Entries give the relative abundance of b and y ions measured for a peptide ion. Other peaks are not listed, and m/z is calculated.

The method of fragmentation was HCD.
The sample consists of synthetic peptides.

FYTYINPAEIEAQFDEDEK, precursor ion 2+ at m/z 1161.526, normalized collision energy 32
276.155[127] (y2),
311.139[574] (b2),
391.182[124] (y3),
412.187[599] (b3),
520.225[146] (y4),
575.250[134] (b4),
635.252[212] (y5),
688.334[84] (b5),
760.841[108] (y13++),
782.320[203] (y6),
910.379[185] (y7),
981.416[440] (y8),
1110.459[329] (y9),
1223.543[308] (y10),
1352.585[125] (y11),
1423.622[86] (y12),
1520.675[999] (y13),
1634.718[328] (y14),
1747.802[94] (y15)

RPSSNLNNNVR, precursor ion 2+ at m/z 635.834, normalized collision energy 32
175.119[718] (y1),
254.161[78] (b2),
274.187[101] (y2),
341.193[29] (b3),
385.201[53] (b7++),
428.225[64] (b4),
442.223[125] (b8++),
499.244[267] (b9++),
502.273[73] (y4),
542.268[110] (b5),
548.778[139] (b10++),
557.784[207] (y10++),
616.316[103] (y5),
655.352[198] (b6),
729.400[89] (y6),
769.395[190] (b7),
843.443[51] (y7),
883.438[186] (b8),
930.475[97] (y8),
997.481[366] (b9),
1017.507[149] (y9),
1096.549[325] (b10),
1114.560[999] (y10)

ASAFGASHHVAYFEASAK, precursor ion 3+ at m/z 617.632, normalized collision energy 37
147.113[999] (y1),
159.076[924] (b2),
218.150[463] (y2),
230.114[212] (b3),
305.182[673] (y3),
376.219[648] (y4),
483.233[162] (b10++),
505.262[331] (y5),
561.783[150] (y10++),
600.283[142] (b12++),
630.312[260] (y11++),
652.330[298] (y6),
673.828[215] (y12++),
709.347[213] (y13++),
737.857[863] (y14++),
811.392[429] (y15++),
815.393[313] (y7),
846.910[253] (y16++),
886.430[945] (y8),
985.499[697] (y9),
1122.558[642] (y10),
1259.617[122] (y11)

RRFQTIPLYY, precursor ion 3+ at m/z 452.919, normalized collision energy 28
182.081[311] (y1),
313.210[2] (b2),
345.145[77] (y2),
345.196[14] (b5++),
401.738[146] (b6++),
450.264[148] (b7++),
460.278[1] (b3),
506.806[999] (b8++),
588.336[524] (b4),
588.338[524] (b9++),
802.468[13] (b6),
899.521[2] (b7),
1012.605[23] (b8)